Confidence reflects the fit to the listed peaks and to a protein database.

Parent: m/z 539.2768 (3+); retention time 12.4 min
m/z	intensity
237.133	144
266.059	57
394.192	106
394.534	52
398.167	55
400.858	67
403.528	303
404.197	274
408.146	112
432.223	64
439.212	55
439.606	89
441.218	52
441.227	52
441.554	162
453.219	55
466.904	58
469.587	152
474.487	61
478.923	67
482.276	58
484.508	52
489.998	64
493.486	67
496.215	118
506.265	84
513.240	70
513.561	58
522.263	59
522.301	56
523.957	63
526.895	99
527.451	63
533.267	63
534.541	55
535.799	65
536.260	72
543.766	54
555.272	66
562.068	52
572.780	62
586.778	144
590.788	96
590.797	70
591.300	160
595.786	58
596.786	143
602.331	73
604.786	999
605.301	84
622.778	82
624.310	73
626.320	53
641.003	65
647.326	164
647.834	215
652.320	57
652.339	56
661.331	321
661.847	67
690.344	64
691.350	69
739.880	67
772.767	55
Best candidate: HVDSGKSTTTGHLIY, 99%
Calculated monoisotopic mass: 1614.8002 Da
Peaks accounted for: y5 at 602.33; y13++ at 690.34; y14++ at 739.88; b2 at 237.13; b5 at 496.22; b6 at 624.31; b11++ at 536.26; b12++ at 604.79; b13++ at 661.33; b12-H2O++ at 595.79; b13-H2O++ at 652.32; parent-H2O+++ at 533.27

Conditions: Sample from Mus musculus. Sample details: material: cerebellum; extract: endogenous peptide extract. The peptides were measured without protease digestion. The instrument in this experiment was timsTOF HT.